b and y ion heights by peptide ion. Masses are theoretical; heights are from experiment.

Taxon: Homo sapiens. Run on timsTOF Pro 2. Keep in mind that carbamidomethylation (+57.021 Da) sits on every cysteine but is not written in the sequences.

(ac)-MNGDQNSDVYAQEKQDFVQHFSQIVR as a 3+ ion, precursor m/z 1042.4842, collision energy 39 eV
1476.697|376 [y25^2+], 1333.651|683 [y22^2+], 1269.622|119 [y21^2+], 1212.601|426 [y20^2+]
1014.548|277 [y8], 1006.918|703 [b17^2+], 1003.379|99 [b9], 980.505|1000 [y16^2+]
886.489|525 [y7], 816.436|485 [y13^2+], 752.389|327 [y12^2+], 749.430|456 [y6]
702.251|782 [b6], 630.846|495 [y10^2+], 602.362|446 [y5], 274.187|287 [y2]

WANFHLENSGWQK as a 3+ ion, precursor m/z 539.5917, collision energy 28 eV
1245.601|104 [y10], 1098.533|479 [y9], 961.474|302 [y8], 848.390|104 [y7]
735.831|438 [b12^2+], 719.347|490 [y6], 715.844|1000 [y12^2+], 680.326|438 [y11^2+]
656.294|104 [b5], 605.304|406 [y5], 578.762|250 [b10^2+], 549.770|115 [y9^2+]
518.272|125 [y4], 461.251|292 [y3], 372.167|250 [b3]

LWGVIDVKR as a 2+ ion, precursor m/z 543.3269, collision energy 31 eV
972.562|162 [y8], 786.483|1000 [y7], 729.462|279 [y6], 630.393|89 [y5]
517.309|113 [y4], 456.261|40 [b4], 402.282|109 [y3], 357.192|296 [b3]
300.171|93 [b2]

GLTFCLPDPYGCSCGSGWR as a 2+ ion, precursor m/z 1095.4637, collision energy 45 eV
1498.584|798 [y13], 1286.504|345 [y11], 1026.388|381 [y9], 969.367|119 [y8]
904.423|155 [b8], 809.336|1000 [y7], 692.344|143 [b6], 579.260|119 [b5]
418.220|322 [y3]

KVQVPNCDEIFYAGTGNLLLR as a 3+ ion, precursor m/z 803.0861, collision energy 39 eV
1493.709|164 [b12], 1337.758|303 [y12], 1330.646|672 [b11], 1224.674|459 [y11]
1183.578|656 [b10], 1077.605|402 [y10], 1070.494|1000 [b9], 1003.986|492 [b18^2+]
941.451|188 [b8], 914.542|517 [y9], 843.505|803 [y8], 826.424|82 [b7]
786.483|82 [y7], 782.877|606 [b13^2+], 733.904|82 [y13^2+], 685.436|795 [y6]
666.393|221 [b6], 665.827|410 [b11^2+], 628.414|394 [y5], 592.292|598 [b10^2+]
552.350|344 [b5], 539.306|353 [y10^2+], 535.750|992 [b9^2+], 514.371|287 [y4]
471.229|582 [b8^2+], 457.775|484 [y9^2+], 455.298|361 [b4], 413.716|90 [b7^2+]
401.287|328 [y3], 356.229|451 [b3], 288.203|205 [y2]

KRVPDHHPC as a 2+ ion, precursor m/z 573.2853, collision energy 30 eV
870.469|368 [b7], 733.410|236 [b6], 596.352|632 [b5], 550.219|1000 [y4]
413.160|94 [y3], 276.101|113 [y2]

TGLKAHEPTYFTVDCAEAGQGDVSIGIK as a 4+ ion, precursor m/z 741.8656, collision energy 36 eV
1044.568|686 [y11], 973.531|196 [y10], 960.943|745 [b17^2+], 916.510|1000 [y9]
860.904|569 [b15^2+], 737.394|451 [b7], 731.430|941 [y7], 673.841|902 [b12^2+]
608.352|196 [b6], 317.218|196 [y3]

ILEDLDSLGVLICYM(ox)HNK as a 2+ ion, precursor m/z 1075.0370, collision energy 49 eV
1678.829|204 [y14], 1565.745|500 [y13], 1363.686|1000 [y11], 1281.730|426 [b12]
1250.602|204 [y10], 1168.646|185 [b11], 1094.512|704 [y8], 1055.562|241 [b10]
981.428|926 [y7], 956.494|185 [b9], 899.472|204 [b8], 868.344|815 [y6]
786.388|185 [b7], 699.356|204 [b6], 584.329|444 [b5], 545.250|185 [y4]
471.245|185 [b4]

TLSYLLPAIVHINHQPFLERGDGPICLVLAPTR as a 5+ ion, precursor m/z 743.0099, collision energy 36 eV
1462.290|65 [y26^2+], 1370.229|54 [y24^2+], 1368.730|119 [y13], 1286.687|189 [b23^2+]
1252.166|357 [y22^2+], 1196.682|54 [y11], 1195.624|151 [y21^2+], 1138.602|276 [y20^2+]
1042.608|141 [y9], 1006.043|249 [y18^2+], 929.524|157 [y8], 769.493|281 [y7]
691.403|141 [b6], 656.409|319 [y6], 578.318|303 [b5], 557.341|1000 [y5]
465.234|389 [b4], 444.257|589 [y4], 373.219|595 [y3], 302.171|476 [b3]

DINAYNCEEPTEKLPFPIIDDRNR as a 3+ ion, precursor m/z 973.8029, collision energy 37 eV
1346.145|743 [y22^2+], 1253.605|357 [y20^2+], 1172.073|729 [y19^2+], 1115.052|357 [y18^2+]
1035.037|943 [y17^2+], 905.994|600 [y15^2+], 742.423|1000 [y12^2+], 678.375|371 [y11^2+]
621.833|486 [y10^2+], 560.290|143 [y4], 499.773|700 [y8^2+], 343.161|171 [b3]

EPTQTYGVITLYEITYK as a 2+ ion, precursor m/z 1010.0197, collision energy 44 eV
1691.889|680 [y14], 1462.783|260 [y12], 1299.719|830 [y11], 1242.698|230 [y10]
1143.630|670 [y9], 1030.546|520 [y8], 929.498|150 [y7], 816.414|530 [y6]
720.320|100 [b6], 653.350|700 [y5], 557.257|900 [b5], 524.308|260 [y4]
456.209|100 [b4], 411.224|1000 [y3]

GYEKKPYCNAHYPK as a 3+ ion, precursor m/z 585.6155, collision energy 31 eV
1277.609|79 [y10], 1149.515|262 [y9], 889.398|333 [y7], 866.441|167 [b7]
729.368|707 [y6], 674.809|603 [b11^2+], 639.308|619 [y10^2+], 615.325|230 [y5]
575.261|476 [y9^2+], 544.288|214 [y4], 526.735|698 [y8^2+], 433.724|500 [b7^2+]
407.229|302 [y3], 350.135|87 [b3], 272.648|1000 [y4^2+], 244.166|428 [y2]
221.092|389 [b2]